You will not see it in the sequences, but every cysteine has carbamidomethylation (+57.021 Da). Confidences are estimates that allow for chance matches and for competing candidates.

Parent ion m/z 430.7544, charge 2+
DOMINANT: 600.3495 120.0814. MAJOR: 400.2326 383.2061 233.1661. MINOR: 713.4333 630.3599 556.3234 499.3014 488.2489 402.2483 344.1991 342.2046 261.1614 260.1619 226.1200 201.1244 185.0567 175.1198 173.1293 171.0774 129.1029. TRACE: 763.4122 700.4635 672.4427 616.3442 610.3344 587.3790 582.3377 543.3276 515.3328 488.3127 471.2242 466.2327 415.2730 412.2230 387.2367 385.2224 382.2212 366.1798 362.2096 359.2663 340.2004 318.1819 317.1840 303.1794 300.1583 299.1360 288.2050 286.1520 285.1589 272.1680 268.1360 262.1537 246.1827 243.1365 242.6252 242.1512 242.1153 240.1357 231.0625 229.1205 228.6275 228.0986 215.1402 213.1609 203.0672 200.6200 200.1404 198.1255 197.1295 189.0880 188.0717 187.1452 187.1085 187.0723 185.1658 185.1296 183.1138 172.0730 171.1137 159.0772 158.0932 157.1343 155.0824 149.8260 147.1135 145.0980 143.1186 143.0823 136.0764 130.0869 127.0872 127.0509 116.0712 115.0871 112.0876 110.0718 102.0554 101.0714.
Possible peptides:
#1 FITVPQR, probability 99%
Modifications: none; Molecular formula: C40H65N11O10; Theoretical neutral mass: 859.4916 Da; Precursor error: +3.1 ppm; Explained intensity: 66%; Backbone bonds with an ion: 6 of 6; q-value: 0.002; From protein: Laminin subunit alpha-5 (LAMA5, O15230); Species: Homo sapiens; Neutral mass: 859.494 Da
Interpreted peaks:
mz,ion
101.0714,immonium Q
112.0876,immonium R-NH3
120.0814,immonium F
158.0932,y1-NH3
173.1293,int. TV-CO
175.1198,y1
183.1138,int. TV-H2O
187.1452,int. IT-CO
197.1295,int. VP
198.1255,int. PQ-CO
201.1244,int. TV
215.1402,int. IT
226.1200,int. PQ
233.1661,a2
261.1614,b2
286.1520,y2-NH3
303.1794,y2
344.1991,b3-H2O
362.2096,b3
382.2212,y3-H2O
383.2061,y3-NH3
400.2326,y3
499.3014,y4
582.3377,y5-H2O
600.3495,y5
713.4333,y6

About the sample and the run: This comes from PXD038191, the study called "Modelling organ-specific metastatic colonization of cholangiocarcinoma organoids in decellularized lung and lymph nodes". The biological source of the sample is Homo sapiens. Recorded for this sample: material: decellularized lung tissue. Protein digestion was performed with trypsin. Acquisition details: instrument Orbitrap Fusion Lumos, fragmentation HCD.